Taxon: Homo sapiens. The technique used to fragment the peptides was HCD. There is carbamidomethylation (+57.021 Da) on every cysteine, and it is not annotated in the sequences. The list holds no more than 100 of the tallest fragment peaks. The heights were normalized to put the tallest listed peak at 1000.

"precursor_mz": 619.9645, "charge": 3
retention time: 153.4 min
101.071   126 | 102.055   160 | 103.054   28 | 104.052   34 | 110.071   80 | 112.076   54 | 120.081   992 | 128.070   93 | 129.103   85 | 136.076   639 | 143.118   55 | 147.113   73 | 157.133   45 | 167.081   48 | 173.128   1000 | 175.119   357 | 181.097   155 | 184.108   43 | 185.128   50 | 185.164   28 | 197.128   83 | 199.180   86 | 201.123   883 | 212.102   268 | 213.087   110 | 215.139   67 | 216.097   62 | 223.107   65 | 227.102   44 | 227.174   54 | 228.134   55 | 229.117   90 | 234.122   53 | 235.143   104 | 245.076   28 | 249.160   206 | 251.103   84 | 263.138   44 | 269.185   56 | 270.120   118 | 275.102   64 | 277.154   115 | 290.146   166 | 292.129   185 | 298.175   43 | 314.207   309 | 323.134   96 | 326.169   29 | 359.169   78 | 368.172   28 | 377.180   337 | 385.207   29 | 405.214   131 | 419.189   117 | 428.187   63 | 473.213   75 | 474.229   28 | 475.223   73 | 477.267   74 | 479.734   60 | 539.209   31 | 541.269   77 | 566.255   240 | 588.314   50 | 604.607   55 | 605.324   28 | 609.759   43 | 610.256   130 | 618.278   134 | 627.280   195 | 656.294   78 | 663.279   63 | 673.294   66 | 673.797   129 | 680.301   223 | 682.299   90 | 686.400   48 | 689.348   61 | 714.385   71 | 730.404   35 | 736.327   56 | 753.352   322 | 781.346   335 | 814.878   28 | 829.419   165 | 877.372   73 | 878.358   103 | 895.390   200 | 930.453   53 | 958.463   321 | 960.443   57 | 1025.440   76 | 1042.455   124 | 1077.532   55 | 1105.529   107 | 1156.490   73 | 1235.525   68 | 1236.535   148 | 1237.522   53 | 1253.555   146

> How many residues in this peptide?
The peptide has 15 residues.

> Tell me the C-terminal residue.
The residue is arginine (R).

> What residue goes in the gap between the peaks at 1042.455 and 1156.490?
Observed difference: 114.035. Matching residue: asparagine (N). Residue mass: 114.043.

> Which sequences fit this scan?
#1 SLLYQPNFNTNFEDR: 0.99

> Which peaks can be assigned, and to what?
173.128 -> a2, 120.081 -> Imm-F, 201.123 -> b2, 136.076 -> Imm-Y, 175.119 -> y1, 781.346 -> y6, 314.207 -> b3, 212.102 -> int(PN), 566.255 -> y4, 680.301 -> y5, 249.160 -> int(LY-CO), 895.390 -> y7, 627.280 -> y10 2+, 292.129 -> int(YQ), 290.146 -> y2, 102.055 -> Imm-E, 1236.535 -> y10-NH3, 1253.555 -> y10, 618.278 -> y10-H2O 2+, 405.214 -> int(LYQ), 101.071 -> Imm-Q, 1042.455 -> y8, 419.189 -> y3, 277.154 -> int(LY), 878.358 -> y7-NH3, 682.299 -> y11-H2O 2+, 199.180 -> int(LL-CO), 359.169 -> int(PNF), 1025.440 -> y8-NH3, 473.213 -> int(PNFN), 477.267 -> b4, 877.372 -> y7-H2O, 1156.490 -> y9, 663.279 -> y5-NH3, 216.097 -> int(NT), 1077.532 -> b9, 227.174 -> int(LL), 184.108 -> int(PN-CO), 245.076 -> int(ED), 605.324 -> b5

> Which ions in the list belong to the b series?
b2, b3, b4, b5 and b9.

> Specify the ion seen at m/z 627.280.
Ion y10 2+ is the peak at m/z 627.280: the last 10 residues (PNFNTNFEDR), charge 2+.